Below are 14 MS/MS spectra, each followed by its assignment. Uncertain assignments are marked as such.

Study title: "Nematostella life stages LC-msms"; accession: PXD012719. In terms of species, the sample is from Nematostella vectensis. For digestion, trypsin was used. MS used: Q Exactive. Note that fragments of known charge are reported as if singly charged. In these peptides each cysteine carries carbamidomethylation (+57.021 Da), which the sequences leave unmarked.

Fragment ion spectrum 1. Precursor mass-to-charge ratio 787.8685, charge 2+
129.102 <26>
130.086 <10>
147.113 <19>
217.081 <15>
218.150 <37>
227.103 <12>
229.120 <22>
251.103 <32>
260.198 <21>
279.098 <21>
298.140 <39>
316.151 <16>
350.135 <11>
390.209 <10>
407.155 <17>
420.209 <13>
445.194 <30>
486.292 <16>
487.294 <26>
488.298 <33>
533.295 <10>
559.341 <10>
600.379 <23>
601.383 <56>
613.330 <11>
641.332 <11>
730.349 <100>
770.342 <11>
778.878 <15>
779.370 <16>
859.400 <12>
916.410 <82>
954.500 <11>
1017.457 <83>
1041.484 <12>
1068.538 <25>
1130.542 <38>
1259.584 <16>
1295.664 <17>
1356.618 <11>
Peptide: DTVELTGEPNESGAR (99%)
Modified residues: none; Explained intensity: 46%; Organism: Nematostella vectensis; Observed mass: 1573.722 Da
Annotated peaks:
129.102 <26> [unassigned]
130.086 <10> [unassigned]
147.113 <19> [unassigned]
217.081 <15> [b2]
218.150 <37> [unassigned]
227.103 <12> [EP internal]
229.120 <22> [VE internal]
251.103 <32> [unassigned]
260.198 <21> [unassigned]
279.098 <21> [unassigned]
298.140 <39> [b3-H2O]
316.151 <16> [b3]
350.135 <11> [unassigned]
390.209 <10> [y4]
407.155 <17> [unassigned]
420.209 <13> [unassigned]
445.194 <30> [b4]
486.292 <16> [unassigned]
487.294 <26> [unassigned]
488.298 <33> [unassigned]
533.295 <10> [unassigned]
559.341 <10> [unassigned]
600.379 <23> [unassigned]
601.383 <56> [unassigned]
613.330 <11> [unassigned]
641.332 <11> [unassigned]
730.349 <100> [y7]
770.342 <11> [unassigned]
778.878 <15> [unassigned]
779.370 <16> [unassigned]
859.400 <12> [unassigned]
916.410 <82> [y9]
954.500 <11> [unassigned]
1017.457 <83> [y10]
1041.484 <12> [unassigned]
1068.538 <25> [unassigned]
1130.542 <38> [y11]
1259.584 <16> [y12]
1295.664 <17> [unassigned]
1356.618 <11> [unassigned]

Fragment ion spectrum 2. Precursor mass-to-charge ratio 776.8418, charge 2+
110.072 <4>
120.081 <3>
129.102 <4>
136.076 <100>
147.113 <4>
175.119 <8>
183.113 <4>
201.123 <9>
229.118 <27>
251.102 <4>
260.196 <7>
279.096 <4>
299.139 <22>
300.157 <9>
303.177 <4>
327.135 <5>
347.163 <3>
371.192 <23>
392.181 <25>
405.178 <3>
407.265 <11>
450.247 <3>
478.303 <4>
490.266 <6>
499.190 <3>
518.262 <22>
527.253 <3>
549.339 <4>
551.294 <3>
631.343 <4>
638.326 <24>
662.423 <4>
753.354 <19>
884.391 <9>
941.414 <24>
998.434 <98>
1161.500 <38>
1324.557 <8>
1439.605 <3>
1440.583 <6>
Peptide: IDYYGGMDSTFQR (99%)
Modified residues: none; Explained intensity: 78%; Organism: Nematostella vectensis; Observed mass: 1551.669 Da
Annotated peaks:
110.072 <4> [unassigned]
120.081 <3> [imm(F)]
129.102 <4> [unassigned]
136.076 <100> [imm(Y)]
147.113 <4> [unassigned]
175.119 <8> [y1]
183.113 <4> [unassigned]
201.123 <9> [a2]
229.118 <27> [b2]
251.102 <4> [DY-CO internal]
260.196 <7> [unassigned]
279.096 <4> [DY internal]
299.139 <22> [YY-CO internal]
300.157 <9> [unassigned]
303.177 <4> [y2]
327.135 <5> [YY internal]
347.163 <3> [unassigned]
371.192 <23> [unassigned]
392.181 <25> [b3]
405.178 <3> [unassigned]
407.265 <11> [unassigned]
450.247 <3> [y3]
478.303 <4> [unassigned]
490.266 <6> [unassigned]
499.190 <3> [unassigned]
518.262 <22> [unassigned]
527.253 <3> [unassigned]
549.339 <4> [unassigned]
551.294 <3> [y4]
631.343 <4> [unassigned]
638.326 <24> [y5]
662.423 <4> [unassigned]
753.354 <19> [y6]
884.391 <9> [y7]
941.414 <24> [y8]
998.434 <98> [y9]
1161.500 <38> [y10]
1324.557 <8> [y11]
1439.605 <3> [y12]
1440.583 <6> [unassigned]

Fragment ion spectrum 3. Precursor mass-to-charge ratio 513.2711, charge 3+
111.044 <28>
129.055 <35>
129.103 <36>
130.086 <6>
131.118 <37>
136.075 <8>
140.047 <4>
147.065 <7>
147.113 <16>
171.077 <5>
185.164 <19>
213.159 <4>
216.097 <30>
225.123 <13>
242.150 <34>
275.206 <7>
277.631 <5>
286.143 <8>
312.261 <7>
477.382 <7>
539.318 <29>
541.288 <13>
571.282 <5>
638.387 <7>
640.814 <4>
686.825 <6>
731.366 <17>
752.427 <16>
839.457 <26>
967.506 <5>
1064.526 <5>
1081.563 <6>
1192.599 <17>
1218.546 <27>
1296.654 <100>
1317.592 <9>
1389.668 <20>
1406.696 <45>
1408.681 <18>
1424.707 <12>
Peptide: IQSQNQSNVTYKK (99%)
Modified residues: none; Explained intensity: 61%; Observed mass: 1536.791 Da
Annotated peaks:
111.044 <28> [unassigned]
129.055 <35> [unassigned]
129.103 <36> [y1-H2O]
130.086 <6> [y1-NH3]
131.118 <37> [unassigned]
136.075 <8> [imm(Y)]
140.047 <4> [unassigned]
147.065 <7> [unassigned]
147.113 <16> [y1]
171.077 <5> [unassigned]
185.164 <19> [unassigned]
213.159 <4> [unassigned]
216.097 <30> [QS internal]
225.123 <13> [b2-NH3]
242.150 <34> [b2]
275.206 <7> [y2]
277.631 <5> [unassigned]
286.143 <8> [unassigned]
312.261 <7> [unassigned]
477.382 <7> [unassigned]
539.318 <29> [y4]
541.288 <13> [y9 2+]
571.282 <5> [b5]
638.387 <7> [y5]
640.814 <4> [unassigned]
686.825 <6> [unassigned]
731.366 <17> [unassigned]
752.427 <16> [y6]
839.457 <26> [y7]
967.506 <5> [unassigned]
1064.526 <5> [y9-NH3]
1081.563 <6> [y9]
1192.599 <17> [y10-NH3]
1218.546 <27> [unassigned]
1296.654 <100> [y11]
1317.592 <9> [unassigned]
1389.668 <20> [unassigned]
1406.696 <45> [y12-H2O]
1408.681 <18> [unassigned]
1424.707 <12> [y12]

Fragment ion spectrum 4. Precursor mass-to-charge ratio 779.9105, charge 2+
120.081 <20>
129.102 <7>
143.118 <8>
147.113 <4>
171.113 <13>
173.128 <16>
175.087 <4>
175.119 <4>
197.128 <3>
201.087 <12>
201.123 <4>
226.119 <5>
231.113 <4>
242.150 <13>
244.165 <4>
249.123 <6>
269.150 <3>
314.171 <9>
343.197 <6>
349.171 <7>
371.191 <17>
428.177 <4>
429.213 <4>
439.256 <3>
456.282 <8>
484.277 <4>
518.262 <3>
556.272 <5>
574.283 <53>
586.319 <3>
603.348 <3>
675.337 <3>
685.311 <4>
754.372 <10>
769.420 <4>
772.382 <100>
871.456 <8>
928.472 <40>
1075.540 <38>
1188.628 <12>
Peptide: GLAELFGVPTPQSDK (50%) / GIAELFGVPTPQSDK (50%)
Observed mass: 1557.806 Da
Annotated peaks for the leading candidate:
120.081 <20> [imm(F)]
129.102 <7> [y1-H2O]
143.118 <8> [a2]
147.113 <4> [y1]
171.113 <13> [b2]
173.128 <16> [unassigned]
175.087 <4> [unassigned]
175.119 <4> [unassigned]
197.128 <3> [VP internal]
201.087 <12> [AE internal]
201.123 <4> [unassigned]
226.119 <5> [PQ internal]
231.113 <4> [unassigned]
242.150 <13> [b3]
244.165 <4> [unassigned]
249.123 <6> [unassigned]
269.150 <3> [unassigned]
314.171 <9> [LAE internal]
343.197 <6> [a4]
349.171 <7> [y3]
371.191 <17> [b4]
428.177 <4> [PQSD internal]
429.213 <4> [unassigned]
439.256 <3> [unassigned]
456.282 <8> [a5]
484.277 <4> [b5]
518.262 <3> [unassigned]
556.272 <5> [y5-H2O]
574.283 <53> [y5]
586.319 <3> [unassigned]
603.348 <3> [unassigned]
675.337 <3> [y6]
685.311 <4> [unassigned]
754.372 <10> [y7-H2O]
769.420 <4> [b8-H2O]
772.382 <100> [y7]
871.456 <8> [y8]
928.472 <40> [y9]
1075.540 <38> [y10]
1188.628 <12> [y11]

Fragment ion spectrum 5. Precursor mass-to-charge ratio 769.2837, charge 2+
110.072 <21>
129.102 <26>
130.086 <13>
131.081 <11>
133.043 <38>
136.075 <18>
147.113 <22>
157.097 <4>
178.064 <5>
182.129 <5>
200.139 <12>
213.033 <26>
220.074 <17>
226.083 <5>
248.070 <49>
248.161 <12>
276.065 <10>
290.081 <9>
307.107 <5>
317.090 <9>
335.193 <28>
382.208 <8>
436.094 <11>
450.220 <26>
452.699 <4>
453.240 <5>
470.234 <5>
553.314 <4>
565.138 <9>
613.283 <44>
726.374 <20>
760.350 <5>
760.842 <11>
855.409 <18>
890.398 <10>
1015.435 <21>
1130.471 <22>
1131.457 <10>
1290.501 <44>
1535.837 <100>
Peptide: SCCDCEIYDSTK (99%)
Modified residues: only the fixed ones; Explained intensity: 63%; Organism: Nematostella vectensis; Observed mass: 1536.553 Da
Annotated peaks:
110.072 <21> [unassigned]
129.102 <26> [y1-H2O]
130.086 <13> [y1-NH3]
131.081 <11> [unassigned]
133.043 <38> [imm(C(cam))]
136.075 <18> [imm(Y)]
147.113 <22> [y1]
157.097 <4> [unassigned]
178.064 <5> [unassigned]
182.129 <5> [unassigned]
200.139 <12> [unassigned]
213.033 <26> [unassigned]
220.074 <17> [a2]
226.083 <5> [unassigned]
248.070 <49> [b2]
248.161 <12> [y2]
276.065 <10> [CD internal]
290.081 <9> [CE internal]
307.107 <5> [unassigned]
317.090 <9> [unassigned]
335.193 <28> [y3]
382.208 <8> [unassigned]
436.094 <11> [CCD internal]
450.220 <26> [y4]
452.699 <4> [unassigned]
453.240 <5> [unassigned]
470.234 <5> [unassigned]
553.314 <4> [unassigned]
565.138 <9> [CDCE internal]
613.283 <44> [y5]
726.374 <20> [y6]
760.350 <5> [unassigned]
760.842 <11> [unassigned]
855.409 <18> [y7]
890.398 <10> [unassigned]
1015.435 <21> [y8]
1130.471 <22> [y9]
1131.457 <10> [unassigned]
1290.501 <44> [y10]
1535.837 <100> [unassigned]

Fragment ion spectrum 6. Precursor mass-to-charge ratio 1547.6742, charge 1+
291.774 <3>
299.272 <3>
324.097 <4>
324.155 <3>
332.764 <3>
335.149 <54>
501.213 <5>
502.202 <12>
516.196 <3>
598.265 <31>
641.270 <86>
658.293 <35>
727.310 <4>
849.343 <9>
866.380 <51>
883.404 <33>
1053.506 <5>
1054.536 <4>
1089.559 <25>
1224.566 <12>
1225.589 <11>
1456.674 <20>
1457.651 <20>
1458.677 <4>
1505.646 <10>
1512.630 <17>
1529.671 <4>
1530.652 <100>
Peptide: YCGNGIPQPPECR (90%)
Modified residues: only the fixed ones; Explained intensity: 53%; Observed mass: 1546.667 Da
Annotated peaks:
291.774 <3> [unassigned]
299.272 <3> [unassigned]
324.097 <4> [b2]
324.155 <3> [PPE internal]
332.764 <3> [unassigned]
335.149 <54> [y2]
501.213 <5> [unassigned]
502.202 <12> [unassigned]
516.196 <3> [unassigned]
598.265 <31> [unassigned]
641.270 <86> [unassigned]
658.293 <35> [y5]
727.310 <4> [unassigned]
849.343 <9> [unassigned]
866.380 <51> [y7-NH3]
883.404 <33> [y7]
1053.506 <5> [y9]
1054.536 <4> [unassigned]
1089.559 <25> [unassigned]
1224.566 <12> [y11]
1225.589 <11> [unassigned]
1456.674 <20> [unassigned]
1457.651 <20> [unassigned]
1458.677 <4> [unassigned]
1505.646 <10> [unassigned]
1512.630 <17> [unassigned]
1529.671 <4> [precursor-H2O]
1530.652 <100> [precursor-NH3]

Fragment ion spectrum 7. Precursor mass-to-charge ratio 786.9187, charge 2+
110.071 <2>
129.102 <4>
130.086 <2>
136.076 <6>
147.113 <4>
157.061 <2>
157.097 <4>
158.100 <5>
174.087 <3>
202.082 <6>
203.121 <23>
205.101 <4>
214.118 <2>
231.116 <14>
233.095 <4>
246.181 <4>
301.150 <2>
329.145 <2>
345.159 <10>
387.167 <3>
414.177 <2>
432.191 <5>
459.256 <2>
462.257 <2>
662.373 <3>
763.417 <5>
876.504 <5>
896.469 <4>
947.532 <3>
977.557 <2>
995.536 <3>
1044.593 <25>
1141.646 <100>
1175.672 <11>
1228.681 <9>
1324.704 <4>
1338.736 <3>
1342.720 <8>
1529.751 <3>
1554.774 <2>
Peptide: MVNSPPALTSLSEVK (99%)
Modified residues: none; Explained intensity: 80%; Observed mass: 1571.823 Da
Annotated peaks:
110.071 <2> [unassigned]
129.102 <4> [y1-H2O]
130.086 <2> [y1-NH3]
136.076 <6> [unassigned]
147.113 <4> [y1]
157.061 <2> [unassigned]
157.097 <4> [unassigned]
158.100 <5> [unassigned]
174.087 <3> [NS-CO internal]
202.082 <6> [NS internal]
203.121 <23> [a2]
205.101 <4> [unassigned]
214.118 <2> [VN internal]
231.116 <14> [b2]
233.095 <4> [unassigned]
246.181 <4> [y2]
301.150 <2> [VNS internal]
329.145 <2> [unassigned]
345.159 <10> [b3]
387.167 <3> [unassigned]
414.177 <2> [b4-H2O]
432.191 <5> [b4]
459.256 <2> [unassigned]
462.257 <2> [y4]
662.373 <3> [y6]
763.417 <5> [y7]
876.504 <5> [y8]
896.469 <4> [unassigned]
947.532 <3> [y9]
977.557 <2> [unassigned]
995.536 <3> [unassigned]
1044.593 <25> [y10]
1141.646 <100> [y11]
1175.672 <11> [unassigned]
1228.681 <9> [y12]
1324.704 <4> [y13-H2O]
1338.736 <3> [unassigned]
1342.720 <8> [y13]
1529.751 <3> [unassigned]
1554.774 <2> [unassigned]

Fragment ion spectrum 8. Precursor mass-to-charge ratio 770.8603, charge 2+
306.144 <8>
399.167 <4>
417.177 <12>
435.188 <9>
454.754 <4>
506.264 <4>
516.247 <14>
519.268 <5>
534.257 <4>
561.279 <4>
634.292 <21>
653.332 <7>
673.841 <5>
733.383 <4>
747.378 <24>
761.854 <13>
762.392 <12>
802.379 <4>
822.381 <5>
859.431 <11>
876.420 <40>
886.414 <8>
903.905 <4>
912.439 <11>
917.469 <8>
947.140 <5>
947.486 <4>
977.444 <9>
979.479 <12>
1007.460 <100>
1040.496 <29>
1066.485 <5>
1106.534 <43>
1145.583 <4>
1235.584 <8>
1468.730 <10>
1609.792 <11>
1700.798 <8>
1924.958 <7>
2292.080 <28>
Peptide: FGTEVMELDSWAR (99%)
Modified residues: none; Explained intensity: 58%; Organism: Nematostella vectensis; Observed mass: 1539.706 Da
Annotated peaks:
306.144 <8> [b3]
399.167 <4> [unassigned]
417.177 <12> [b4-H2O]
435.188 <9> [b4]
454.754 <4> [unassigned]
506.264 <4> [a5]
516.247 <14> [b5-H2O]
519.268 <5> [y4]
534.257 <4> [b5]
561.279 <4> [unassigned]
634.292 <21> [y5]
653.332 <7> [unassigned]
673.841 <5> [unassigned]
733.383 <4> [unassigned]
747.378 <24> [y6]
761.854 <13> [precursor-H2O 2+]
762.392 <12> [unassigned]
802.379 <4> [unassigned]
822.381 <5> [unassigned]
859.431 <11> [unassigned]
876.420 <40> [y7]
886.414 <8> [unassigned]
903.905 <4> [unassigned]
912.439 <11> [unassigned]
917.469 <8> [unassigned]
947.140 <5> [unassigned]
947.486 <4> [unassigned]
977.444 <9> [unassigned]
979.479 <12> [unassigned]
1007.460 <100> [y8]
1040.496 <29> [unassigned]
1066.485 <5> [unassigned]
1106.534 <43> [y9]
1145.583 <4> [unassigned]
1235.584 <8> [y10]
1468.730 <10> [unassigned]
1609.792 <11> [unassigned]
1700.798 <8> [unassigned]
1924.958 <7> [unassigned]
2292.080 <28> [unassigned]

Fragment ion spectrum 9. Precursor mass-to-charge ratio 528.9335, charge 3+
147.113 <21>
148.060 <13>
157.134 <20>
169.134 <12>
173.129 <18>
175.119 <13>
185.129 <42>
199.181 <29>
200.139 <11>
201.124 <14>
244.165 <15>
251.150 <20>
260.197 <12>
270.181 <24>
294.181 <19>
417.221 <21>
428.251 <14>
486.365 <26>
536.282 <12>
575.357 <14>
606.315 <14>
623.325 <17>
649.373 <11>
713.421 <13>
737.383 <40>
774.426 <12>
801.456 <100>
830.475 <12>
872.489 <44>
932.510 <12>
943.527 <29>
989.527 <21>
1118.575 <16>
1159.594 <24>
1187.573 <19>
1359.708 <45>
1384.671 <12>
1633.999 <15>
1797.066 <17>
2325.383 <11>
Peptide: LSPVAMETAEMLHR (60%) / other (40%)
Observed mass: 1583.779 Da
Annotated peaks:
147.113 <21> [unassigned]
148.060 <13> [unassigned]
157.134 <20> [unassigned]
169.134 <12> [unassigned]
173.129 <18> [a2]
175.119 <13> [y1]
185.129 <42> [unassigned]
199.181 <29> [unassigned]
200.139 <11> [unassigned]
201.124 <14> [b2]
244.165 <15> [unassigned]
251.150 <20> [unassigned]
260.197 <12> [unassigned]
270.181 <24> [a3]
294.181 <19> [unassigned]
417.221 <21> [unassigned]
428.251 <14> [unassigned]
486.365 <26> [unassigned]
536.282 <12> [unassigned]
575.357 <14> [unassigned]
606.315 <14> [unassigned]
623.325 <17> [unassigned]
649.373 <11> [unassigned]
713.421 <13> [unassigned]
737.383 <40> [unassigned]
774.426 <12> [unassigned]
801.456 <100> [unassigned]
830.475 <12> [unassigned]
872.489 <44> [unassigned]
932.510 <12> [unassigned]
943.527 <29> [unassigned]
989.527 <21> [unassigned]
1118.575 <16> [unassigned]
1159.594 <24> [unassigned]
1187.573 <19> [unassigned]
1359.708 <45> [unassigned]
1384.671 <12> [y12]
1633.999 <15> [unassigned]
1797.066 <17> [unassigned]
2325.383 <11> [unassigned]

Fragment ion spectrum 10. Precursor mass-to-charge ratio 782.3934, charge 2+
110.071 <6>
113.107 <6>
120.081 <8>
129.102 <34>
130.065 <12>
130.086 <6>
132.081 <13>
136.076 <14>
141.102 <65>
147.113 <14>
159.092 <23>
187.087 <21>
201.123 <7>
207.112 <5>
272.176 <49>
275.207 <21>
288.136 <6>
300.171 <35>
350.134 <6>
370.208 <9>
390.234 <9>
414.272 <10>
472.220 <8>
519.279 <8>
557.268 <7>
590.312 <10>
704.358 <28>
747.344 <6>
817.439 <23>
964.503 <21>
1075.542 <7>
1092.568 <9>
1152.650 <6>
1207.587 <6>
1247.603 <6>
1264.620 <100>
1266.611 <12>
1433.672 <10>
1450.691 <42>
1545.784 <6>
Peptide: LWGDQFINAEDKK (99%)
Modified residues: none; Explained intensity: 70%; Organism: Nematostella vectensis; Observed mass: 1562.772 Da
Annotated peaks:
110.071 <6> [unassigned]
113.107 <6> [unassigned]
120.081 <8> [imm(F)]
129.102 <34> [y1-H2O]
130.065 <12> [unassigned]
130.086 <6> [y1-NH3]
132.081 <13> [unassigned]
136.076 <14> [unassigned]
141.102 <65> [unassigned]
147.113 <14> [y1]
159.092 <23> [imm(W)]
187.087 <21> [unassigned]
201.123 <7> [unassigned]
207.112 <5> [unassigned]
272.176 <49> [a2]
275.207 <21> [y2]
288.136 <6> [unassigned]
300.171 <35> [b2]
350.134 <6> [unassigned]
370.208 <9> [unassigned]
390.234 <9> [y3]
414.272 <10> [unassigned]
472.220 <8> [b4]
519.279 <8> [y4]
557.268 <7> [unassigned]
590.312 <10> [y5]
704.358 <28> [y6]
747.344 <6> [b6]
817.439 <23> [y7]
964.503 <21> [y8]
1075.542 <7> [y9-NH3]
1092.568 <9> [y9]
1152.650 <6> [unassigned]
1207.587 <6> [y10]
1247.603 <6> [y11-NH3]
1264.620 <100> [y11]
1266.611 <12> [unassigned]
1433.672 <10> [y12-NH3]
1450.691 <42> [y12]
1545.784 <6> [unassigned]

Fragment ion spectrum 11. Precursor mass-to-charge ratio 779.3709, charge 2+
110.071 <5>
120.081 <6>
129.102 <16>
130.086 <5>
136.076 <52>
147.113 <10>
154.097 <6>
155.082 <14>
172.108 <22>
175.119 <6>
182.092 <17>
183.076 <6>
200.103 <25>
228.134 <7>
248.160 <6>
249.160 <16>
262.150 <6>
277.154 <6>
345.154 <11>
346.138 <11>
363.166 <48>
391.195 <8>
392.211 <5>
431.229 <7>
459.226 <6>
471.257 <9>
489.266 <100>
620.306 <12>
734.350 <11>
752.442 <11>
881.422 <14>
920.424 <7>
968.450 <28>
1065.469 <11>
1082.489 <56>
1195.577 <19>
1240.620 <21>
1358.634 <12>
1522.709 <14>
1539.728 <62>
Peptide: QAYINSFNMPGSTK (99%)
Modified residues: none; Explained intensity: 80%; Organism: Nematostella vectensis; Observed mass: 1556.727 Da
Annotated peaks:
110.071 <5> [unassigned]
120.081 <6> [imm(F)]
129.102 <16> [y1-H2O]
130.086 <5> [y1-NH3]
136.076 <52> [imm(Y)]
147.113 <10> [y1]
154.097 <6> [unassigned]
155.082 <14> [PG internal]
172.108 <22> [a2]
175.119 <6> [unassigned]
182.092 <17> [b2-H2O]
183.076 <6> [b2-NH3]
200.103 <25> [b2]
228.134 <7> [IN internal]
248.160 <6> [y2]
249.160 <16> [YI-CO internal]
262.150 <6> [unassigned]
277.154 <6> [YI internal]
345.154 <11> [b3-H2O]
346.138 <11> [b3-NH3]
363.166 <48> [b3]
391.195 <8> [YIN internal]
392.211 <5> [y4]
431.229 <7> [unassigned]
459.226 <6> [b4-NH3]
471.257 <9> [y5-H2O]
489.266 <100> [y5]
620.306 <12> [y6]
734.350 <11> [y7]
752.442 <11> [unassigned]
881.422 <14> [y8]
920.424 <7> [b8-H2O]
968.450 <28> [y9]
1065.469 <11> [y10-NH3]
1082.489 <56> [y10]
1195.577 <19> [y11]
1240.620 <21> [unassigned]
1358.634 <12> [y12]
1522.709 <14> [unassigned]
1539.728 <62> [unassigned]

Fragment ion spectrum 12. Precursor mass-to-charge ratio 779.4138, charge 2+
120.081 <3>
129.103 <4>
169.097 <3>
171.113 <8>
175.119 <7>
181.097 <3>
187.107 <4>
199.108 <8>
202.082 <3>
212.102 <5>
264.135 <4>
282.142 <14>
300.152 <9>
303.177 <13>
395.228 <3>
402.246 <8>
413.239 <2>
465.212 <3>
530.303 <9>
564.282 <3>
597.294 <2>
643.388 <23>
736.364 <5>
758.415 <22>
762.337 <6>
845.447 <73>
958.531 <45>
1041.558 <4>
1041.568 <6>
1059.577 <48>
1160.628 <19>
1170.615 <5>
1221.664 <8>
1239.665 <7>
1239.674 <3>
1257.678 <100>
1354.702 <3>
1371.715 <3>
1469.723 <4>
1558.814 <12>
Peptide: VSNPTTLSDLQVGAR (99%)
Modified residues: none; Explained intensity: 84%; Organism: Nematostella vectensis; Observed mass: 1556.813 Da
Annotated peaks:
120.081 <3> [unassigned]
129.103 <4> [unassigned]
169.097 <3> [b2-H2O]
171.113 <8> [PT-CO internal]
175.119 <7> [y1]
181.097 <3> [PT-H2O internal]
187.107 <4> [b2]
199.108 <8> [PT internal]
202.082 <3> [SN internal]
212.102 <5> [NP internal]
264.135 <4> [unassigned]
282.142 <14> [unassigned]
300.152 <9> [PTT internal]
303.177 <13> [y3]
395.228 <3> [unassigned]
402.246 <8> [y4]
413.239 <2> [PTTL internal]
465.212 <3> [unassigned]
530.303 <9> [y5]
564.282 <3> [unassigned]
597.294 <2> [unassigned]
643.388 <23> [y6]
736.364 <5> [unassigned]
758.415 <22> [y7]
762.337 <6> [unassigned]
845.447 <73> [y8]
958.531 <45> [y9]
1041.558 <4> [unassigned]
1041.568 <6> [y10-H2O]
1059.577 <48> [y10]
1160.628 <19> [y11]
1170.615 <5> [unassigned]
1221.664 <8> [unassigned]
1239.665 <7> [y12-H2O]
1239.674 <3> [unassigned]
1257.678 <100> [y12]
1354.702 <3> [y13-NH3]
1371.715 <3> [y13]
1469.723 <4> [unassigned]
1558.814 <12> [unassigned]

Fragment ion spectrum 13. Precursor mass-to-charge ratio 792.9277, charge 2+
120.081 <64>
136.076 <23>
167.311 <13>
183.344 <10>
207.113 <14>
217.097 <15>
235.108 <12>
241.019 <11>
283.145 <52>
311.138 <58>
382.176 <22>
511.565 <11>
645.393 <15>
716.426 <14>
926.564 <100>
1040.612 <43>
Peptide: FYAYNPLAGGILTGK (90%)
Modified residues: none; Explained intensity: 87%; Organism: Nematostella vectensis; Observed mass: 1583.841 Da
Annotated peaks:
120.081 <64> [imm(F)]
136.076 <23> [imm(Y)]
167.311 <13> [unassigned]
183.344 <10> [unassigned]
207.113 <14> [YA-CO internal]
217.097 <15> [unassigned]
235.108 <12> [YA internal]
241.019 <11> [unassigned]
283.145 <52> [a2]
311.138 <58> [b2]
382.176 <22> [b3]
511.565 <11> [unassigned]
645.393 <15> [y7]
716.426 <14> [y8]
926.564 <100> [y10]
1040.612 <43> [y11]

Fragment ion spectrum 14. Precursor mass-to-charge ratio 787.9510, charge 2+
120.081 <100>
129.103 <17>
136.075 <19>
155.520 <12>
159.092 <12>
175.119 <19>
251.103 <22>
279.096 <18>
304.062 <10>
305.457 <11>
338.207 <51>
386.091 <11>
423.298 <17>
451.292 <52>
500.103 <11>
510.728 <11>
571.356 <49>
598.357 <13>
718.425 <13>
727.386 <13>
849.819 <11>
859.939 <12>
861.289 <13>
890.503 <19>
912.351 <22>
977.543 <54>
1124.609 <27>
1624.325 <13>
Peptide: [Gln->pyro-Glu]-QILLFSATFPISVR (99%)
Modified residues: cyclisation to pyroglutamate on the N-terminus; Explained intensity: 63%; Organism: Nematostella vectensis; Observed mass: 1573.887 Da
Annotated peaks:
120.081 <100> [imm(F)]
129.103 <17> [unassigned]
136.075 <19> [unassigned]
155.520 <12> [unassigned]
159.092 <12> [unassigned]
175.119 <19> [y1]
251.103 <22> [unassigned]
279.096 <18> [unassigned]
304.062 <10> [unassigned]
305.457 <11> [unassigned]
338.207 <51> [b3]
386.091 <11> [unassigned]
423.298 <17> [a4]
451.292 <52> [b4]
500.103 <11> [unassigned]
510.728 <11> [unassigned]
571.356 <49> [y5]
598.357 <13> [b5]
718.425 <13> [y6]
727.386 <13> [unassigned]
849.819 <11> [unassigned]
859.939 <12> [unassigned]
861.289 <13> [unassigned]
890.503 <19> [y8]
912.351 <22> [unassigned]
977.543 <54> [y9]
1124.609 <27> [y10]
1624.325 <13> [unassigned]